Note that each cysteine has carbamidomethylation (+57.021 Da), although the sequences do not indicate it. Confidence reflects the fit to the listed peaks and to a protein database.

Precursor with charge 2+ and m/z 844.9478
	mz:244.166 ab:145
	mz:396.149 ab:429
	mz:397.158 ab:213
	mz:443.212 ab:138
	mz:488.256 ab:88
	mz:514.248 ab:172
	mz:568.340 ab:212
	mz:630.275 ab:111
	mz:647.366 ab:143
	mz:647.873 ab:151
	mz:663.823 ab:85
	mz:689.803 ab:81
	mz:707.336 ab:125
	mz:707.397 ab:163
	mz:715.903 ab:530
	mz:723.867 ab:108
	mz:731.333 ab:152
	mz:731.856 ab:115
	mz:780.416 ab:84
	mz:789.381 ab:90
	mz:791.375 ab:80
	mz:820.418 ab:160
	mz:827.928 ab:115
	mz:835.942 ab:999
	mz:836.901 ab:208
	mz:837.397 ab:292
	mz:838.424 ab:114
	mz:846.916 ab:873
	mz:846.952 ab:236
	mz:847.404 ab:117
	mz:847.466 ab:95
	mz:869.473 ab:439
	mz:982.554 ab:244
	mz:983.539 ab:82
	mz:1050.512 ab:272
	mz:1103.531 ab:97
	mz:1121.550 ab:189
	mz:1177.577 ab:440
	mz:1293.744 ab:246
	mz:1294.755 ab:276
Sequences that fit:
  EEHPTLLTEAPLNPK [99%]
Modifications: none
Elemental formula: C75H121N19O25
Theoretical neutral mass: 1687.8781 Da
Cleavages seen: 8 of 14
Cleavage: one end was not made by the enzyme
Order taken from the database: P4-L6, T8-E9, P11-N13, P14-K15
Ions assigned:
y2 244.166
y5 568.340
y8 869.473
y9 982.554
y12 1293.744
y12++ 647.366
y13++ 715.903
y14++ 780.416
b3 396.149
b6 707.336
b7 820.418
b9 1050.512
b10 1121.550
y13-NH3++ 707.397
b10-H2O 1103.531
precursor-H2O++ 835.942
y12++ 13C 647.873
y12 13C 1294.755

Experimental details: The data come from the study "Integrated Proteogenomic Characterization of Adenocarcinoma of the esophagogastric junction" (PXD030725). Sample species: Homo sapiens. Conditions of this sample: material: esophagogastric junction tissue. Proteolysis: trypsin. Measurements were performed with autoflex as the instrument.